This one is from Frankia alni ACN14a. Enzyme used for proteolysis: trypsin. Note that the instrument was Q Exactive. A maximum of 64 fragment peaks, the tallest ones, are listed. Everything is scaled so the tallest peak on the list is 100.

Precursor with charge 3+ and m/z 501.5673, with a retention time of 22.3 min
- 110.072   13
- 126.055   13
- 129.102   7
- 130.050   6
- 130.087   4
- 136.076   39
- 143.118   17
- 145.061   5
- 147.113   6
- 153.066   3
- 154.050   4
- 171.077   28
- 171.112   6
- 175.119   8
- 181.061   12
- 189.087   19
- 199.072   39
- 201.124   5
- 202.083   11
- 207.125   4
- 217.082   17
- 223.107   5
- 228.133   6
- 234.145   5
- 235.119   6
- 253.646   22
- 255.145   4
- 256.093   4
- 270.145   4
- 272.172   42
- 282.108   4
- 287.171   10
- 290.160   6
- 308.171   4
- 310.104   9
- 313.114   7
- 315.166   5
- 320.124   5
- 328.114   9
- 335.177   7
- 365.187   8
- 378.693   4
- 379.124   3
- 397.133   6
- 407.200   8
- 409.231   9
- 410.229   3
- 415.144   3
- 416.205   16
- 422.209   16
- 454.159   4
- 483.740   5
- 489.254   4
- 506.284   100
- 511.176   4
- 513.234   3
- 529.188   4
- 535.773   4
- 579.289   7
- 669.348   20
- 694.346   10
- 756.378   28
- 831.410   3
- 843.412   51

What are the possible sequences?
ESESGGLSSYPHPR
Posterior probability: 0.99
Also possible: none found

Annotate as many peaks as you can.
110.072	imm(H)
136.076	imm(Y)
143.118	GL-CO internal
145.061	SG internal
171.112	GL internal
175.119	y1
189.087	a2
199.072	b2-H2O
201.124	LS internal
202.083	SGG internal
207.125	PH-CO internal
217.082	b2
228.133	GGL internal
235.119	PH internal
253.646	y4^2
255.145	y2-NH3
272.172	y2
315.166	SGGL internal
328.114	b3-H2O
335.177	y5^2
378.693	y6^2
409.231	y3
415.144	b4-H2O
422.209	y7^2
489.254	y4-NH3
506.284	y4
529.188	b6-H2O
535.773	y10^2
579.289	y11^2
669.348	y5
756.378	y6
843.412	y7